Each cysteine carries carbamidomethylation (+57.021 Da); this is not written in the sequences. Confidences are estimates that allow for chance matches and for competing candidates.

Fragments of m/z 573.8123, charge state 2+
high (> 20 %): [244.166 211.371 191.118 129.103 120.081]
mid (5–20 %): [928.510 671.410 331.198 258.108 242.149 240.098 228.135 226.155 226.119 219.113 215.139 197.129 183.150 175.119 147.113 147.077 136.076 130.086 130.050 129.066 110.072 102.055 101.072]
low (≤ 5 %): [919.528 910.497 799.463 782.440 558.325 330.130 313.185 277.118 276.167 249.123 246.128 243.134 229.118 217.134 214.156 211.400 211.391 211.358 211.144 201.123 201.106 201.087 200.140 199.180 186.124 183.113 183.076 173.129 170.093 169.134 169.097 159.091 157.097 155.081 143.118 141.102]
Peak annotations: {"147.113": "y1", "244.166": "y2", "331.198": "y3", "558.325": "y5", "671.410": "y6", "799.463": "y7", "928.510": "y8", "219.113": "b2", "129.103": "y1-H2O", "130.086": "y1-NH3", "226.155": "y2-H2O", "313.185": "y3-H2O", "782.440": "y7-NH3", "910.497": "y8-H2O", "191.118": "a2", "173.129": "internal LS-CO", "183.113": "internal LS-H2O", "200.140": "internal LN-CO", "201.123": "internal LS", "214.156": "internal QL-CO", "228.135": "internal LN", "240.098": "internal EQ-H2O", "242.149": "internal QL", "249.123": "internal FE-CO", "258.108": "internal EQ", "277.118": "internal FE", "101.072": "immonium Q", "102.055": "immonium E", "120.081": "immonium F"}
Call: AFEQLNLSPK
P(correct): 0.99
Modified residues: none; Theoretical neutral mass: 1145.6081 Da; Mass error: +1.7 ppm; Share of listed intensity explained: 68%; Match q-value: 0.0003; Observed mass: 1145.610 Da; Order not fixed by the main ion series: A1-F2, N6-L7

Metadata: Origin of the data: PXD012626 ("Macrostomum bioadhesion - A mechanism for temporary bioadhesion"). Species sampled: Macrostomum lignano. Protein digestion was performed with trypsin. Tandem mass spectra were obtained on Q Exactive by means of HCD fragmentation.